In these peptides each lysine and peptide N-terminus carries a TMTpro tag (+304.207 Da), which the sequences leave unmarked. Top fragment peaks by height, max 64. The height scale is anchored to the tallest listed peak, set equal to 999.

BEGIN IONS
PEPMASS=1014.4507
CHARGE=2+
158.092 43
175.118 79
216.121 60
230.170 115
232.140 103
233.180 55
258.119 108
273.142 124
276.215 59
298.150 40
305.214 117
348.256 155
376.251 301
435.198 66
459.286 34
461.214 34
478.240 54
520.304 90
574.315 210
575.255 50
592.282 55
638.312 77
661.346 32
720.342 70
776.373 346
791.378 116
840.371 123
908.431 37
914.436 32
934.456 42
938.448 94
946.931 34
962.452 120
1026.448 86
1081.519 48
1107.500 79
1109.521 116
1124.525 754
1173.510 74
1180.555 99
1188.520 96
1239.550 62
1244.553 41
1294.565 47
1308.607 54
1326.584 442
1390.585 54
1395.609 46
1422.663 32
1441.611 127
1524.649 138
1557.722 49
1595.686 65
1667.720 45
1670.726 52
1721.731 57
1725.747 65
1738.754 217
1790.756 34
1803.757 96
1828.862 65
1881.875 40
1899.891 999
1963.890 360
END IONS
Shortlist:
1) AM[+15.9949]DSDWFAQNYM[+15.9949]GR (99%)
Modifications: oxidation on M2 and oxidation on M12; Calculated mass: 2026.8838 Da; Error: +1.5 ppm; Intensity explained: 55%; Source protein: Trifunctional enzyme subunit beta, mitochondrial (Hadhb, Q99JY0); Organism: Mus musculus; Residues whose order the peaks leave open: M2-D3, S4-D5, Q9-M12
Ion assignments: 158.092: y1-NH3, 175.118: y1, 232.140: y2, 305.214: cleaved tag, 348.256: a1, 376.251: b1, 459.286: b2-CH4SO, 478.240: y4-CH4SO, 574.315: b3-CH4SO, 592.282: y5-CH4SO, 638.312: b3, 661.346: b4-CH4SO, 720.342: y6-CH4SO, 776.373: b5-CH4SO, 791.378: y7-CH4SO, 840.371: b5, 938.448: y8-CH4SO, 962.452: b6-CH4SO, 1026.448: b6, 1109.521: b7-CH4SO, 1124.525: y9-CH4SO, 1173.510: b7, 1180.555: b8-CH4SO, 1188.520: y9, 1239.550: y10-CH4SO, 1244.553: b8, 1308.607: b9-CH4SO, 1326.584: y11-CH4SO, 1390.585: y11, 1422.663: b10-CH4SO, 1441.611: y12-CH4SO

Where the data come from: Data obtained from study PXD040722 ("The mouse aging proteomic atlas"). The sample comes from Mus musculus. Conditions of this sample: strain: C57BL/6J; genotype: wild type; mixed in run: ages 6, 15, 24 and 30 months. Digestion protease: trypsin. Run on Orbitrap Fusion Lumos.